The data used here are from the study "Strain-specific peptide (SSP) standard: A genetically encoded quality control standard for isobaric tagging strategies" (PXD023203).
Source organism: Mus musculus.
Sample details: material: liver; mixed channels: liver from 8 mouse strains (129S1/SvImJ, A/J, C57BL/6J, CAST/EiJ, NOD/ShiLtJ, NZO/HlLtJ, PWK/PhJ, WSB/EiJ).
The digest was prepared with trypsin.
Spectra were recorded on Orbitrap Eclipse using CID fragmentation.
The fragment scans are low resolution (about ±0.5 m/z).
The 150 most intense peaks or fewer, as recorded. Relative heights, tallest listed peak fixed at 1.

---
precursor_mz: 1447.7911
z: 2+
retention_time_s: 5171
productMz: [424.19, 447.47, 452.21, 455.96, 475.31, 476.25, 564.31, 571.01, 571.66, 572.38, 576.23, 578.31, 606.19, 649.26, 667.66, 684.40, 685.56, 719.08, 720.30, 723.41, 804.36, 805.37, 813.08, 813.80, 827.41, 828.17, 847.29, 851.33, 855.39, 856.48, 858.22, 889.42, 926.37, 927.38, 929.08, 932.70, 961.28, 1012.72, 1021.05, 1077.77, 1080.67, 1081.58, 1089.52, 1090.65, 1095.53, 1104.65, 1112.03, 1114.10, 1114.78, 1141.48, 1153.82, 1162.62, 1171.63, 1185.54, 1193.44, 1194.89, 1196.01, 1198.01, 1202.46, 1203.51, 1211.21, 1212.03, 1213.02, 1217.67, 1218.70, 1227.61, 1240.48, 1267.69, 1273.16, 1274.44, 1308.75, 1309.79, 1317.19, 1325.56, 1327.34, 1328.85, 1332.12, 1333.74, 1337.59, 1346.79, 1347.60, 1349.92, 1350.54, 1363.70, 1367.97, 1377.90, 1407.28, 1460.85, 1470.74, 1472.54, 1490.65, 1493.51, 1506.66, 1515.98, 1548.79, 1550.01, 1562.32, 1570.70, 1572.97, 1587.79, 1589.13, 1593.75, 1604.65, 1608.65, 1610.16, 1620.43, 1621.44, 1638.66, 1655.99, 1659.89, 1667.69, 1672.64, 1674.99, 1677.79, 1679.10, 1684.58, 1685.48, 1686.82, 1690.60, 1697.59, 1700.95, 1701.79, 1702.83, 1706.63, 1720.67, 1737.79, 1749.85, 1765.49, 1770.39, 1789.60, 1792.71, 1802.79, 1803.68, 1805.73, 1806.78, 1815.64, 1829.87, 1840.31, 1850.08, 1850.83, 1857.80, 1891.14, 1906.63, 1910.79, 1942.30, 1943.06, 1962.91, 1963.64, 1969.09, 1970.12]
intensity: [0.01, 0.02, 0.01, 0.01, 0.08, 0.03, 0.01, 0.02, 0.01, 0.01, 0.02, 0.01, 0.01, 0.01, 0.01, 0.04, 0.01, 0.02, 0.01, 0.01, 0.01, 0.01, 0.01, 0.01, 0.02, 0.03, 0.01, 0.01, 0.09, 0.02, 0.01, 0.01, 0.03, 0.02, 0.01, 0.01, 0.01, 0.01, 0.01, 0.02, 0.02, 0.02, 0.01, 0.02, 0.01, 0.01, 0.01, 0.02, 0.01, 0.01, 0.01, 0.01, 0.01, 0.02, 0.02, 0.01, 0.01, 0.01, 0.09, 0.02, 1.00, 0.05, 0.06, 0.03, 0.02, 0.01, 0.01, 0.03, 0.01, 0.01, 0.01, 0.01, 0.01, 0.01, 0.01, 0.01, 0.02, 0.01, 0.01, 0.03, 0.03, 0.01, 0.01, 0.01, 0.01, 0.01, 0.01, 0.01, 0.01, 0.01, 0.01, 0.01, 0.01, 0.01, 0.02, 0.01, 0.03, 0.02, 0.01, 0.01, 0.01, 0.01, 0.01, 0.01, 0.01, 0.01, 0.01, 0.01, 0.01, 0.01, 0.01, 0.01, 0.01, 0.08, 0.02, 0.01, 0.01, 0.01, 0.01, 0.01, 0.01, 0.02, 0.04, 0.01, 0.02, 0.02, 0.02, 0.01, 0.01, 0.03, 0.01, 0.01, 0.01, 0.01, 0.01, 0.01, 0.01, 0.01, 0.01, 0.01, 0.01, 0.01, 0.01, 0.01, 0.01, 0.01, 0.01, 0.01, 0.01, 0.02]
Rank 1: (+304.21)-GLPPWPQLNQLEQYLEIGLEPR [secure, 99%]
Calculated monoisotopic mass: 2893.5663 Da; Matched intensity: 22%; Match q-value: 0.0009; Order taken from the database: G1-L2, P3-W5, P6-L8, N9-L11, Q13-Y14, L15-E16, G18-R22
Fragment assignments:
475.31 → b2
476.25 → b2 isotope
571.01 → y5
684.40 → y6
685.56 → y6 isotope
855.39 → b5
856.48 → b5 isotope
926.37 → y8
927.38 → y8 isotope
1193.44 → b8
1202.46 → y20-NH3++
1217.67 → y10
1218.70 → y10 isotope
1346.79 → y11
1347.60 → y11 isotope
1570.70 → y13-NH3
1677.79 → b12
1701.79 → y14